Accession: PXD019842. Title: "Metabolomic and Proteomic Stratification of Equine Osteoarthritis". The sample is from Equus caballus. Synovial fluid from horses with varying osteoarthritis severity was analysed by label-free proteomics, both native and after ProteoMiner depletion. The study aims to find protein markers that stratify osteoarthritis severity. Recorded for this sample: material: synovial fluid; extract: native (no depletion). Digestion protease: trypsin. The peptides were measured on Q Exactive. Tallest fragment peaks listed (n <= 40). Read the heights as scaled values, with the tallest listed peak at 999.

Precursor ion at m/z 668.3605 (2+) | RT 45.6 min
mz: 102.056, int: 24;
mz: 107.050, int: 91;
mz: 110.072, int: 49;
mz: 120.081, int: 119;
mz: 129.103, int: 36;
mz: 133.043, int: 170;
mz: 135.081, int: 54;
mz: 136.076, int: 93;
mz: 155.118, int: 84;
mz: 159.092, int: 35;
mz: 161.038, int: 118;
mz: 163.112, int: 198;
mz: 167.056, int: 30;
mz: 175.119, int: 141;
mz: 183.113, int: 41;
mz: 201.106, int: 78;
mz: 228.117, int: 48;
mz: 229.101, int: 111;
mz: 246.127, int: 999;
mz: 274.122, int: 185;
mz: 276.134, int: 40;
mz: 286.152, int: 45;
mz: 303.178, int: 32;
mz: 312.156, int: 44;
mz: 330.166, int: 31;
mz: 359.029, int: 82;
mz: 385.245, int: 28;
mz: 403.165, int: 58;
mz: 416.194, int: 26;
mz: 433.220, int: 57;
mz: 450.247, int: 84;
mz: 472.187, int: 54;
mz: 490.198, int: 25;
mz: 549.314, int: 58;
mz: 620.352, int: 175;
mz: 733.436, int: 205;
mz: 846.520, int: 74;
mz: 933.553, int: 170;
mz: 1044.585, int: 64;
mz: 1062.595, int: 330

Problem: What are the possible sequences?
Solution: {"C[Carbamidomethyl]IESLIAVFQR": "99%"}

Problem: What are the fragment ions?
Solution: 102.056: imm. E; 120.081: imm. F; 133.043: a1+; 175.119: y1+; 246.127: a2+; 274.122: b2+; 276.134: int(FQ); 286.152: y2-NH3+; 303.178: y2+; 312.156: int(IES-H2O); 330.166: int(IES); 385.245: int(SLIA); 403.165: b3+; 433.220: y3-NH3+; 450.247: y3+; 472.187: b4-H2O+; 490.198: b4+; 549.314: y4+; 620.352: y5+; 733.436: y6+; 846.520: y7+; 933.553: y8+; 1044.585: y9-H2O+; 1062.595: y9+

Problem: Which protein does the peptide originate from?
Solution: Protein S100 (S100A11, F7BND9), residues 13 to 23.

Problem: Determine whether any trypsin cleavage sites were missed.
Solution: Zero.

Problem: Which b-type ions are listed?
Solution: b2, b3 and b4.